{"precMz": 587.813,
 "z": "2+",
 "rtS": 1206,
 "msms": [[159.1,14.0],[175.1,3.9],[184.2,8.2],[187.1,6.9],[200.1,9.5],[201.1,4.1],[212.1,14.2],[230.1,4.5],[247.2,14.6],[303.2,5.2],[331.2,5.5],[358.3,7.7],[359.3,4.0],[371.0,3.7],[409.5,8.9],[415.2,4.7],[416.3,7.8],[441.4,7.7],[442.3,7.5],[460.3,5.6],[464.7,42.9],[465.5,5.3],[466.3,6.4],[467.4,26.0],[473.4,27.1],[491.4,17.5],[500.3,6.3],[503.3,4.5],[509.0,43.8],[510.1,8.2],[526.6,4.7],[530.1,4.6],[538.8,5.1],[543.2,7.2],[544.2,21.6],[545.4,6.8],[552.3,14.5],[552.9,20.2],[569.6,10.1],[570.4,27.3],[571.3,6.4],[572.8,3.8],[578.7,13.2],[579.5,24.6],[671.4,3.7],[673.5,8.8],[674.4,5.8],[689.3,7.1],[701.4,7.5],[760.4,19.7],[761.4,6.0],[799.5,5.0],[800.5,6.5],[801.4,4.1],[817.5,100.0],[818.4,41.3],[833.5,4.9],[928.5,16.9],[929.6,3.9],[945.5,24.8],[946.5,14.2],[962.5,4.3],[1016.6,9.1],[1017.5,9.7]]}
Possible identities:
  ASAQGSEQLRK (prob. 90%)
  ASAQGSEQIRK (prob. 5%)
Theoretical neutral mass: 1173.6102 Da
Intensity explained: 52%
Precursor neutral mass: 1173.611 Da
Order not fixed by the main ion series: E7-Q8, R10-K11
Matched peaks (best match): y2 at 303.2; y3 at 416.3; y5 at 673.5; y6 at 760.4; y7 at 817.5; y7^2 at 409.5; y8 at 945.5; y8^2 at 473.4; y9 at 1016.6; y9^2 at 509.0; y10^2 at 552.3; b2 at 159.1; b3 at 230.1; b4 at 358.3; b5 at 415.2; y7-17 at 800.5; y8-17 at 928.5; b3-18 at 212.1; precursor-18^2 at 578.7; y6 iso1 at 761.4; y7-17 iso1 at 801.4; y7 iso1 at 818.4; y8-17 iso1 at 929.6; y8 iso1 at 946.5

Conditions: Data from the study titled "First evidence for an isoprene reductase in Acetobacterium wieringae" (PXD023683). Recorded for this sample: organism: enrichment culture (Acetobacterium wieringae and Comamonas sp.); material: cells; medium: H2/bicarbonate minimal medium; treatment: no isoprene; time: 10 days. Enzyme used for proteolysis: trypsin. Instrument and fragmentation method: Orbitrap Fusion Lumos, HCD. MS2 resolution: low (0.5 m/z tolerance).